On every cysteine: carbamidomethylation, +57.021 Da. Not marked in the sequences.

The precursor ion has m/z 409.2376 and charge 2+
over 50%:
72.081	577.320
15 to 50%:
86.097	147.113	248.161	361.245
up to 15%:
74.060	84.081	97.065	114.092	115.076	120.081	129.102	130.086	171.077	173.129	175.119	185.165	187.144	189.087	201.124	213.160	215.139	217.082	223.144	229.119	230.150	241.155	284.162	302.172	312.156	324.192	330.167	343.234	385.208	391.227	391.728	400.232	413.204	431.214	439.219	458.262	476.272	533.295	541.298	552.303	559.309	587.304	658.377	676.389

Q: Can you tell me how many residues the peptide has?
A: 7 residues long.

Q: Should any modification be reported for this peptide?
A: Yes, specifically acetylation on the N-terminus and deamidation on N4.

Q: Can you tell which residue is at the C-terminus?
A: Lysine, written K.

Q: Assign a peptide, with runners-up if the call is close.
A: [Acetyl]-VVTN[Deamidated]ITK 99%

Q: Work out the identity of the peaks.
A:
ion	m/z
y1	147.113
y2	248.161
y3	361.245
y4	476.272
y5	577.320
y6	676.389
b2	241.155
y1-H2O	129.102
y1-NH3	130.086
y2-H2O	230.150
y3-H2O	343.234
y4-H2O	458.262
y5-H2O	559.309
y6-H2O	658.377
b2-H2O	223.144
b3-H2O	324.192
b4-H2O	439.219
b5-H2O	552.303
a1	114.092
a2	213.160
p-H2O++	400.232
internal-VT-CO	173.129
internal-IT-CO	187.144
internal-TN[Deamidated]-CO	189.087
internal-VT	201.124
internal-IT	215.139
internal-TN[Deamidated]	217.082
internal-N[Deamidated]I	229.119
internal-TN[Deamidated]I-H2O	312.156
internal-TN[Deamidated]I	330.167
internal-TN[Deamidated]IT	431.214
immonium V	72.081
immonium T	74.060
immonium K-NH3	84.081
immonium L/I	86.097

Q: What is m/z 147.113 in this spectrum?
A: That peak, m/z 147.113, is y1: the last residue (K), charge 1+.

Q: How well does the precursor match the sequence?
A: m/z (calc) = 409.2369; error = +1.7 ppm.

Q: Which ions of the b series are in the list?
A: b2.